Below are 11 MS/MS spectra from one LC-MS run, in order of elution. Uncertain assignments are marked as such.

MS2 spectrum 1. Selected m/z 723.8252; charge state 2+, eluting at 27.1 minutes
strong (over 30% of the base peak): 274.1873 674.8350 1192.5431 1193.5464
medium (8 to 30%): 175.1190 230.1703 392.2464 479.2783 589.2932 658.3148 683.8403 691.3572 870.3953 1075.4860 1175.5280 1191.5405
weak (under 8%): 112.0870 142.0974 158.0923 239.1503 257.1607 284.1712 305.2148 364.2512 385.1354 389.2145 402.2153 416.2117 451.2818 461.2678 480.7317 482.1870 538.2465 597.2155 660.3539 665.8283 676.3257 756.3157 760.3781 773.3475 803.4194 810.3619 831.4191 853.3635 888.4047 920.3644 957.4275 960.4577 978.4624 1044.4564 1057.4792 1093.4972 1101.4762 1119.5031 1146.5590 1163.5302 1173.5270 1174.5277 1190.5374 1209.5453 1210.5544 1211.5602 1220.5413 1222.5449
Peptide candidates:
1. (+304.21)-SSPDS(+79.97)AEDVR, 99%
Fragment ions:
m/z 274.1873: y2
m/z 674.8350: p-H3PO4(2+)
m/z 1075.4860: b8-H3PO4
m/z 175.1190: y1
m/z 658.3148: y6-H3PO4
m/z 479.2783: b2
m/z 392.2464: b1
m/z 691.3572: b4
m/z 870.3953: y8-H3PO4
m/z 589.2932: y5
m/z 389.2145: y3
m/z 760.3781: b5-H3PO4
m/z 957.4275: y9-H3PO4
m/z 257.1607: y2-NH3
m/z 960.4577: b7-H3PO4
m/z 158.0923: y1-NH3
m/z 461.2678: b2-H2O
m/z 831.4191: b6-H3PO4
m/z 305.2148: whole tag
m/z 112.0870: Imm-R-NH3
m/z 451.2818: a2
m/z 773.3475: y7-H3PO4
m/z 364.2512: a1

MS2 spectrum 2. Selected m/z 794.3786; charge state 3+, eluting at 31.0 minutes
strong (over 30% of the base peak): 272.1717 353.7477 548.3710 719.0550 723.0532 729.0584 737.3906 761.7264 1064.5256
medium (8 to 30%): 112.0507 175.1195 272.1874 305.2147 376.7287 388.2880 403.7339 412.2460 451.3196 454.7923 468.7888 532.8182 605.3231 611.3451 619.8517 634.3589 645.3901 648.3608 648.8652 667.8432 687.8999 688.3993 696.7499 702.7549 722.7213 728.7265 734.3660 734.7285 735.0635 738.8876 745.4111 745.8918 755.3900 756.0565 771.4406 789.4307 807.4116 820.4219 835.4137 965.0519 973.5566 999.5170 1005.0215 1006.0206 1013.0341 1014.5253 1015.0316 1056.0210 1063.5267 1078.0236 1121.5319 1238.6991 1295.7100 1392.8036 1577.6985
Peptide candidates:
1. (+304.21)-RGPHALQSSGPPSTPS(+79.97)S(+79.97)PR at M+1, 45%
2. (+304.21)-RGPHALQSSGPPS(+79.97)TPSS(+79.97)PR at M+1, 15%
3. (+304.21)-RGPHALQSSGPPST(+79.97)PSS(+79.97)PR at M+1, 15%
Fragment ions (best match):
m/z 272.1717: y2
m/z 175.1195: y1
m/z 412.2460: b5(2+)
m/z 532.8182: b7(2+)
m/z 648.8652: b10(2+) iso1
m/z 305.2147: whole tag
m/z 648.3608: b10(2+)
m/z 376.7287: b4(2+)
m/z 468.7888: b6(2+)
m/z 403.7339: b5-NH3(2+)
m/z 1295.7100: b10
m/z 1238.6991: b9
m/z 745.4111: b12(2+)
m/z 619.8517: b9(2+)

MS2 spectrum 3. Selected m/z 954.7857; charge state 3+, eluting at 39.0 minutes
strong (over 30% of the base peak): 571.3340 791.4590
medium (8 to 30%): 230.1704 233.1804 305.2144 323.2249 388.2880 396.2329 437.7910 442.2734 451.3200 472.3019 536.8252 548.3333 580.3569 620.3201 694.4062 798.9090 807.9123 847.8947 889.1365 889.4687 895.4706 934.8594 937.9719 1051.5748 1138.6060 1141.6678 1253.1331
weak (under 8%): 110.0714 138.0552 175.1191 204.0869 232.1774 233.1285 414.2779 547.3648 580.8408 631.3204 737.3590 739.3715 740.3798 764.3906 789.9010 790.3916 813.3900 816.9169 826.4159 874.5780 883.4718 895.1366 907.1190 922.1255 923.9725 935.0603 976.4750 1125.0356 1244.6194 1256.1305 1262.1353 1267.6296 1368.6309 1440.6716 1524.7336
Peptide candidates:
1. (+304.21)-HK(+304.21)S(+79.97)ES(+79.97)PC(+57.02)ESPYPNEK(+304.21) at M+1, 99%
Fragment ions:
m/z 791.4590: y4
m/z 1051.5748: y6
m/z 451.3200: y1
m/z 305.2144: whole tag
m/z 442.2734: b1
m/z 580.3569: y2
m/z 1138.6060: y7
m/z 620.3201: b5-H3PO4(2+)
m/z 694.4062: y3
m/z 536.8252: b4-H3PO4(2+)
m/z 396.2329: y4(2+)
m/z 437.7910: b2(2+)
m/z 472.3019: b3-H3PO4(2+)
m/z 414.2779: a1
m/z 1524.7336: y10
m/z 110.0714: Imm-H
m/z 874.5780: b2
m/z 813.3900: b8-H3PO4(2+)

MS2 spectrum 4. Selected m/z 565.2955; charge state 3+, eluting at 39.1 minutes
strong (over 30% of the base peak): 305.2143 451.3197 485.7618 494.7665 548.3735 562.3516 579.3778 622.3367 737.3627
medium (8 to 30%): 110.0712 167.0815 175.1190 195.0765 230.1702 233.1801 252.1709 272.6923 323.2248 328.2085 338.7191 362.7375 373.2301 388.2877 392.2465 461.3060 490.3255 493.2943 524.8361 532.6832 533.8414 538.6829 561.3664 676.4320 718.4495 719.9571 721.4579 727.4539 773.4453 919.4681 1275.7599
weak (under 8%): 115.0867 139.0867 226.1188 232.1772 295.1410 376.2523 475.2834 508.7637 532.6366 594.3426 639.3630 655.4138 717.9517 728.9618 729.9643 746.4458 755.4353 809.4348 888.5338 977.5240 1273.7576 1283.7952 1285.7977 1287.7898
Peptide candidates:
1. (+304.21)-STEDLS(+79.97)PQK(+304.21) at M+1, 99%
Fragment ions:
m/z 451.3197: y1
m/z 737.3627: b4
m/z 579.3778: y2
m/z 562.3516: y2-NH3
m/z 622.3367: b3
m/z 305.2143: whole tag
m/z 338.7191: y3(2+)
m/z 493.2943: b2
m/z 392.2465: b1
m/z 919.4681: b6-H3PO4
m/z 373.2301: y4-H3PO4(2+)
m/z 561.3664: y2-H2O
m/z 676.4320: y3
m/z 594.3426: a3
m/z 475.2834: b2-H2O
m/z 226.1188: PQ internal

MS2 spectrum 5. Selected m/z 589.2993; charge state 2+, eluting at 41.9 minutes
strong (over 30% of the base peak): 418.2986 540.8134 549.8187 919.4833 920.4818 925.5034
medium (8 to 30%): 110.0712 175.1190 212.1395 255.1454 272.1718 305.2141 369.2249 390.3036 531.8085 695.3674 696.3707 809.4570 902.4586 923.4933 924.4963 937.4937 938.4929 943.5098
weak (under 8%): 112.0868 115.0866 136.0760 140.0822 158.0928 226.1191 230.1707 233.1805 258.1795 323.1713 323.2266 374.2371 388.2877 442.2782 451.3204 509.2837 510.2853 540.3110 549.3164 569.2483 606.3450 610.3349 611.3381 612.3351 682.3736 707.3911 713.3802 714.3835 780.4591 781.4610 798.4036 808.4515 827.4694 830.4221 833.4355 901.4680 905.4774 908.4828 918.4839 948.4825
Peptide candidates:
1. (+304.21)-S(+79.97)TYGIPR, 80%
2. (+304.21)-ST(+79.97)YGIPR, 5%
Fragment ions (best match):
m/z 255.1454: y2-NH3
m/z 272.1718: y2
m/z 175.1190: y1
m/z 305.2141: whole tag
m/z 695.3674: b4-H3PO4
m/z 540.3110: p-H3PO4(2+)
m/z 112.0868: Imm-R-NH3
m/z 442.2782: y4
m/z 808.4515: b5-H3PO4
m/z 136.0760: Imm-Y
m/z 158.0928: y1-NH3

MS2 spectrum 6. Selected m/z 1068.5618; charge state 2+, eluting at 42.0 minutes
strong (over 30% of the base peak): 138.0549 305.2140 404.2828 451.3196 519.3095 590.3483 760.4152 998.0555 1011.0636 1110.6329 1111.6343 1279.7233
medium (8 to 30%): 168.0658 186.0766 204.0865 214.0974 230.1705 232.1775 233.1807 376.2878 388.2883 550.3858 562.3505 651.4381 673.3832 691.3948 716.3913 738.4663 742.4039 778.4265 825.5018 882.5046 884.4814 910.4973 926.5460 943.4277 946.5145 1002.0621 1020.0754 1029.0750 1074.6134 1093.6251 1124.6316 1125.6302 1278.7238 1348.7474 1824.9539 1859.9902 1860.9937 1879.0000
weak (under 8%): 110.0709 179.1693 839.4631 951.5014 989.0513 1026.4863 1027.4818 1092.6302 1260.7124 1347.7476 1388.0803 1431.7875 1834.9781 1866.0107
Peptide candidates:
1. (+304.21)-VDATS(+79.97)PAPSTSSTVK(+304.21), 99%
Fragment ions:
m/z 451.3196: y1
m/z 760.4152: b5-H3PO4
m/z 519.3095: b2
m/z 1111.6343: y8 iso1
m/z 1110.6329: y8
m/z 404.2828: b1
m/z 305.2140: whole tag
m/z 1279.7233: y10 iso1
m/z 590.3483: b3
m/z 1278.7238: y10
m/z 738.4663: y4
m/z 550.3858: y2
m/z 376.2878: a1
m/z 691.3948: b4
m/z 825.5018: y5
m/z 651.4381: y3
m/z 926.5460: y6
m/z 673.3832: b4-H2O
m/z 1348.7474: y11-H3PO4 iso1
m/z 562.3505: a3
m/z 1260.7124: y10-H2O
m/z 1027.4818: b7 iso1
m/z 1026.4863: b7
m/z 1092.6302: y8-H2O
m/z 1347.7476: y11-H3PO4

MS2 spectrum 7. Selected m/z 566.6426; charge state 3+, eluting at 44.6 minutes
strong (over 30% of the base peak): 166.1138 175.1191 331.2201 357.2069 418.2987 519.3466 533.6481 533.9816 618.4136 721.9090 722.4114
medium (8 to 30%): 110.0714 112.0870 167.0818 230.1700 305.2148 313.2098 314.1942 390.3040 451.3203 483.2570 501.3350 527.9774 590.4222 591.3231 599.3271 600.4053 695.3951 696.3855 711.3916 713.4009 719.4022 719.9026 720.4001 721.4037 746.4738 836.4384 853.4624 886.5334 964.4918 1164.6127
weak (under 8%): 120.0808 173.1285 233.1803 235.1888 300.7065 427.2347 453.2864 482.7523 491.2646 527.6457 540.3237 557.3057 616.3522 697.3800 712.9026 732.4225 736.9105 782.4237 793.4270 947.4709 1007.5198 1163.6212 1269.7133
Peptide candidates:
1. (+304.21)-ITVQAS(+79.97)PGLDRR at M+1, 99%
Fragment ions:
m/z 533.9816: p-H3PO4(3+) iso1
m/z 533.6481: p-H3PO4(3+)
m/z 166.1138: y2(2+)
m/z 519.3466: b2
m/z 175.1191: y1
m/z 357.2069: y6(2+)
m/z 331.2201: y2
m/z 418.2987: b1
m/z 618.4136: b3
m/z 305.2148: whole tag
m/z 746.4738: b4
m/z 713.4009: y6
m/z 501.3350: b2-H2O
m/z 112.0870: Imm-R-NH3
m/z 599.3271: y5-NH3
m/z 600.4053: b3-H2O
m/z 853.4624: y8-H3PO4
m/z 590.4222: a3
m/z 314.1942: y2-NH3
m/z 591.3231: y11-H3PO4(2+)
m/z 696.3855: y6-NH3
m/z 390.3040: a1
m/z 695.3951: y6-H2O
m/z 886.5334: b6-H3PO4
m/z 313.2098: y2-H2O
m/z 491.2646: y9-H3PO4(2+)
m/z 782.4237: y7-H3PO4
m/z 616.3522: y5
m/z 427.2347: y8-H3PO4(2+)

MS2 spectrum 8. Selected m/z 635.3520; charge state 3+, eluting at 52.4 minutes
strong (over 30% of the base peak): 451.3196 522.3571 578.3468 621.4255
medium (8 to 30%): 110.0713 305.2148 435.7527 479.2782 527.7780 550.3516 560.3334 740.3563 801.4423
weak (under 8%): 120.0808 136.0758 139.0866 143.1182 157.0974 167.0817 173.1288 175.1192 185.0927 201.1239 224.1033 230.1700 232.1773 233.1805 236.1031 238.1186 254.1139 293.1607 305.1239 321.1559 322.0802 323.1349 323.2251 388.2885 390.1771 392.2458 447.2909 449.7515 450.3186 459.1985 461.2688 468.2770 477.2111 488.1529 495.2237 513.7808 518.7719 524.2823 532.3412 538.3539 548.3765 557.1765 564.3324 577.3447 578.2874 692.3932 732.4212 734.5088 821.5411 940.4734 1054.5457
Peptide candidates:
1. (+304.21)-SSVPGS(+79.97)PSSIVAK(+304.21), 98%
Fragment ions:
m/z 578.3468: b3
m/z 522.3571: y2
m/z 451.3196: y1
m/z 621.4255: y3
m/z 801.4423: b6-H3PO4
m/z 479.2782: b2
m/z 550.3516: a3
m/z 305.2148: whole tag
m/z 560.3334: b3-H2O
m/z 734.5088: y4
m/z 167.0817: PS-H2O internal
m/z 322.0802: PGS(+79.97) internal
m/z 821.5411: y5
m/z 173.1288: SI-CO internal
m/z 392.2458: b1
m/z 185.0927: PS internal
m/z 461.2688: b2-H2O
m/z 732.4212: b5
m/z 201.1239: SI internal
m/z 157.0974: PS-CO internal

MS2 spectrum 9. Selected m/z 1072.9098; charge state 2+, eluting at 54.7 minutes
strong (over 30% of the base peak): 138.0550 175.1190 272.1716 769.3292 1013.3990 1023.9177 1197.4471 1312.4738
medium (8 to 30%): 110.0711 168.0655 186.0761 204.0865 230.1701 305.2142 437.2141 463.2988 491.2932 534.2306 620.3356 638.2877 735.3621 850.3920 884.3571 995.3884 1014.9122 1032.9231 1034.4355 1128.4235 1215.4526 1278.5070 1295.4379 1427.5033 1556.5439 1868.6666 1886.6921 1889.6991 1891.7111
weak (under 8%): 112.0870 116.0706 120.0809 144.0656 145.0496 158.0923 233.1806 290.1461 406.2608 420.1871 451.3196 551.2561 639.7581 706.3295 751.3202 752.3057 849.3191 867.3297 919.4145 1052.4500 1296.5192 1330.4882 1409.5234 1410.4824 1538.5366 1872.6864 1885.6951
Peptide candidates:
1. (+304.21)-WEDDS(+79.97)DEDMSNFDR, 99%
Fragment ions:
m/z 769.3292: y6
m/z 1023.9177: p-H3PO4(2+)
m/z 175.1190: y1
m/z 1013.3990: y8
m/z 1312.4738: y11-H3PO4
m/z 1197.4471: y10-H3PO4
m/z 735.3621: b3
m/z 491.2932: b1
m/z 305.2142: whole tag
m/z 884.3571: y7
m/z 850.3920: b4
m/z 463.2988: a1
m/z 1278.5070: b8-H3PO4
m/z 620.3356: b2
m/z 1128.4235: y9
m/z 638.2877: y5
m/z 995.3884: y8-H2O
m/z 1034.4355: b6-H3PO4
m/z 1556.5439: y13-H3PO4
m/z 1427.5033: y12-H3PO4
m/z 534.2306: y4-NH3
m/z 437.2141: y3
m/z 551.2561: y4
m/z 158.0923: y1-NH3
m/z 919.4145: b5-H3PO4
m/z 420.1871: y3-NH3
m/z 120.0809: Imm-F
m/z 112.0870: Imm-R-NH3
m/z 867.3297: y7-NH3
m/z 290.1461: y2
m/z 751.3202: y6-H2O
m/z 752.3057: y6-NH3

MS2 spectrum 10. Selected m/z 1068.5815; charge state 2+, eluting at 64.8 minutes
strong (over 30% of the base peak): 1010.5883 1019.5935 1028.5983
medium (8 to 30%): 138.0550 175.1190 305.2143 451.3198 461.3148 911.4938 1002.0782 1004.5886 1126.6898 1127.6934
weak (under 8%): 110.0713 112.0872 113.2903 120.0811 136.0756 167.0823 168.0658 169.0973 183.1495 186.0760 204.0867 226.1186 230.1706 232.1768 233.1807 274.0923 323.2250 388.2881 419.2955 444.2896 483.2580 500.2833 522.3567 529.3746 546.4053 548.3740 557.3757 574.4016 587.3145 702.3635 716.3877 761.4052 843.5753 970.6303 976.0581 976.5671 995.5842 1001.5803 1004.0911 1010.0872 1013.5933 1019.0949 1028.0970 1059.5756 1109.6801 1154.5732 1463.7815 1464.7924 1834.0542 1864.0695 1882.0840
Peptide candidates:
1. (+304.21)-RIPSIVSS(+79.97)PLNSPLDR at M+1, 80%
2. (+304.21)-RIPSIVS(+79.97)SPLNSPLDR at M+1, 10%
Fragment ions (best match):
m/z 1019.5935: p-H3PO4(2+) iso1
m/z 175.1190: y1
m/z 911.4938: y8
m/z 1127.6934: b8-H3PO4 iso1
m/z 1126.6898: b8-H3PO4
m/z 461.3148: b1
m/z 305.2143: whole tag
m/z 1019.0949: p-H3PO4(2+)
m/z 500.2833: y4
m/z 587.3145: y5
m/z 546.4053: a2
m/z 574.4016: b2
m/z 1464.7924: y14-H3PO4 iso1
m/z 1059.5756: p-NH3(2+)
m/z 1463.7815: y14-H3PO4
m/z 557.3757: b2-NH3
m/z 970.6303: b6
m/z 483.2580: y4-NH3
m/z 112.0872: Imm-R-NH3

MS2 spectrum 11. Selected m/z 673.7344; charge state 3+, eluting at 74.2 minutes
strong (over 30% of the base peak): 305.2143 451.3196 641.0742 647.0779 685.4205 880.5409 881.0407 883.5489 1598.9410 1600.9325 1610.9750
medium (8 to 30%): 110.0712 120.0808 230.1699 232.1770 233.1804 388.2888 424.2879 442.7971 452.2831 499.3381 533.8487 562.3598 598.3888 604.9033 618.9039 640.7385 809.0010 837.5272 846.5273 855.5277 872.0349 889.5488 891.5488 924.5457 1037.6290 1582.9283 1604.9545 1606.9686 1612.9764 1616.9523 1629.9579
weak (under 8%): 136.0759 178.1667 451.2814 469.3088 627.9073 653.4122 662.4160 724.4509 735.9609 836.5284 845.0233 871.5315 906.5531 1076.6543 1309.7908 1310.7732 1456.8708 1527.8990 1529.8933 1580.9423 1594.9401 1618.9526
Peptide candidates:
1. (+304.21)-FK(+304.21)LS(+79.97)GLSFK(+304.21), 99%
Fragment ions:
m/z 641.0742: p-H3PO4(3+)
m/z 451.3196: y1
m/z 305.2143: whole tag
m/z 685.4205: y3
m/z 855.5277: y5
m/z 120.0808: Imm-F
m/z 452.2831: b1
m/z 1037.6290: y7-H3PO4
m/z 924.5457: y6-H3PO4
m/z 598.3888: y2
m/z 533.8487: b4-H3PO4(2+)
m/z 442.7971: b2(2+)
m/z 424.2879: a1
m/z 618.9039: b6-H3PO4(2+)
m/z 499.3381: b3(2+)
m/z 562.3598: b5-H3PO4(2+)
m/z 662.4160: b7-H3PO4(2+)

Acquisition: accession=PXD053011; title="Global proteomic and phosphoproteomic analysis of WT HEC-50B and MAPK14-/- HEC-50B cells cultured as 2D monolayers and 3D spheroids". The specimen is from Homo sapiens. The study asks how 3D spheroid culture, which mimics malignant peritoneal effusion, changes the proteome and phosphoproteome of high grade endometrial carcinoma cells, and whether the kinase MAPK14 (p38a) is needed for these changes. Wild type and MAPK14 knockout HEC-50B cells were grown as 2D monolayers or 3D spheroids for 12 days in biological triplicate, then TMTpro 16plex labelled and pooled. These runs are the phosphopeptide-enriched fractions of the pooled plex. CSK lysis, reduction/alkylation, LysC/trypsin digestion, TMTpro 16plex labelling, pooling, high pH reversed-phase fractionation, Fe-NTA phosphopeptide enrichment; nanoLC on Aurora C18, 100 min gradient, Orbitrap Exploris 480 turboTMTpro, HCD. Sample conditions: strain: HEC-50B; material: cells; time: 12 days culture; extract: phosphopeptides (Fe-NTA enrichment); mixed conditions: wild type and MAPK14 knockout, 2D monolayer and 3D spheroid; fraction: 2. Enzyme: trypsin. Spectra from Orbitrap Exploris 480, fragmentation method HCD.